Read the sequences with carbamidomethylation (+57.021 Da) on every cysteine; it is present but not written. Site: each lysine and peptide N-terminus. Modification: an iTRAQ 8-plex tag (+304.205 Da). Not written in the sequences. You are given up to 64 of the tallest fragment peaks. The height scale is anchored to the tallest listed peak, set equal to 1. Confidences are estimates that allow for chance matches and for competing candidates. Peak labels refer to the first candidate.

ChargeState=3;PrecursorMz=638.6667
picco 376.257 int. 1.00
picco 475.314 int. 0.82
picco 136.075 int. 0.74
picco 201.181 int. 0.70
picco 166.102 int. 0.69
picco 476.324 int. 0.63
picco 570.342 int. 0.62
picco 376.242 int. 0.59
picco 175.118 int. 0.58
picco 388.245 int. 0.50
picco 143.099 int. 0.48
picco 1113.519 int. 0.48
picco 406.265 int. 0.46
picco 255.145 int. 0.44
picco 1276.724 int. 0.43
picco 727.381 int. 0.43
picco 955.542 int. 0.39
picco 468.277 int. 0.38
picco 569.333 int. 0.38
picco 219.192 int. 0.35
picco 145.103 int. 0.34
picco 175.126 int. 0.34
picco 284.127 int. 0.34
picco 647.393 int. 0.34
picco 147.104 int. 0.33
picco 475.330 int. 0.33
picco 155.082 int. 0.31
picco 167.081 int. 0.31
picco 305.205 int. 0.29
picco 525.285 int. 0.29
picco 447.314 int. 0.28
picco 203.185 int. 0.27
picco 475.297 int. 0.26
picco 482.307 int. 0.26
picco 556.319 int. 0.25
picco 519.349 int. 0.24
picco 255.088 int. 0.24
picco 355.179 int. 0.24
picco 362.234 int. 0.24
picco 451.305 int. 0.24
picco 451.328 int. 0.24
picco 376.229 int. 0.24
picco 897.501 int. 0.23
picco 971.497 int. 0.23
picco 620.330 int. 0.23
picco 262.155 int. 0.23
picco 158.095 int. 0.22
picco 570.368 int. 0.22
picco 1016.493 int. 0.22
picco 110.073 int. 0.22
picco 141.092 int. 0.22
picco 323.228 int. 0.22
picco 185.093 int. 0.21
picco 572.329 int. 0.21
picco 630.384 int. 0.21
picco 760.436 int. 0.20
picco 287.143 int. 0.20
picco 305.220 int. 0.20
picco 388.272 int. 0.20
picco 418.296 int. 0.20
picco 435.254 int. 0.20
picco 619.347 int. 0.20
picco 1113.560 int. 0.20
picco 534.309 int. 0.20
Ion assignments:
175.118 y1+ +R
727.381 y5+
1113.519 y9+
406.265 b1+ +T
519.349 b2+ +I
647.393 b3+ +Q
158.095 y1-NH3+
630.384 b3-NH3+
136.075 Imm-Y
Interpretation: TIQGPPSSDYIFER
Chance of being right: 0.90
Modifications: only the fixed ones; Elemental formula: C79[13C]7H132N21[15N]O27; Theoretical neutral mass: 1912.9837 Da; Mass error: -2.9 ppm; Intensity explained: 17%; Bonds covered: 6 of 13; Protein: Ornithine aminotransferase (OAT, A0ABI7WPD1); Location: 33-46; Protein's organism: Felis catus; Residues the ladder does not order: G4-P5, P6-D9, Y10-E13

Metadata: The specimen is from Felis catus. Conditions of this sample: time: 7 days post-infection. Proteolysis: trypsin. Instrument: TripleTOF 5600.